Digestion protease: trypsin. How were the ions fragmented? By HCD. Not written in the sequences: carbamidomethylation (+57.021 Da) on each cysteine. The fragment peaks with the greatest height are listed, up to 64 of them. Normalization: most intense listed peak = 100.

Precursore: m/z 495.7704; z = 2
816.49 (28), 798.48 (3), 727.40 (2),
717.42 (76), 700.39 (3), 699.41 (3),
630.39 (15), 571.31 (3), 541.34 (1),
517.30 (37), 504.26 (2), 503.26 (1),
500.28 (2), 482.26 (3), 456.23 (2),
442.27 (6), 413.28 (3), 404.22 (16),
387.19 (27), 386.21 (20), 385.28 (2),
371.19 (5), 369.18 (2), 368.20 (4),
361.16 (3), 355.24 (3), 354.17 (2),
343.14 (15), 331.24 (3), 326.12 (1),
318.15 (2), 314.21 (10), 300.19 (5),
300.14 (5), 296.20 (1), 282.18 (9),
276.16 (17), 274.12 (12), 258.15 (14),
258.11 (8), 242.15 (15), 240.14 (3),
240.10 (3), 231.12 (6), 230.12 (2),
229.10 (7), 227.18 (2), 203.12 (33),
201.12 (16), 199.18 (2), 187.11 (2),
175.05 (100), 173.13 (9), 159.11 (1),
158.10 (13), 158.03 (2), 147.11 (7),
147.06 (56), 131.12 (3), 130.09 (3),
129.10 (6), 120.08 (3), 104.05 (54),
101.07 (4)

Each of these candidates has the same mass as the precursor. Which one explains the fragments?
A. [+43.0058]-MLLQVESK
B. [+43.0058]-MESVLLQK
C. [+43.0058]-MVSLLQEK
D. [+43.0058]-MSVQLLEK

C
The b and y ions that match come to 3 for A, 3 for B, 10 for C and 6 for D.

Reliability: confident
Fragment annotation:
b1: 175.05
y6: 717.42
a1: 147.06
immonium M: 104.05
y4: 517.30
y7: 816.49
y3-NH3: 387.19
y3-H2O: 386.21
y2: 276.16
y3: 404.22
int(SL): 201.12
int(LQ): 242.15
b3-H2O: 343.14
y5: 630.39
y2-H2O: 258.15
b2: 274.12
int(SLL): 314.21
int(VSL-H2O): 282.18
int(SL-CO): 173.13
int(QE): 258.11
y1: 147.11
int(SLLQ): 442.27
y1-H2O: 129.10
int(LQE): 371.19
int(VSL): 300.19
immonium Q: 101.07
b3: 361.16
y6-H2O: 699.41
y7-H2O: 798.48
int(LLQ): 355.24
y1-NH3: 130.09
y6-NH3: 700.39
int(QE-H2O): 240.10
int(VSLL): 413.28
b4-H2O: 456.23
int(LL): 227.18
int(VS): 187.11
int(LL-CO): 199.18
y4-NH3: 500.28
int(QE-CO): 230.12
int(SLL-H2O): 296.20
int(VS-CO): 159.11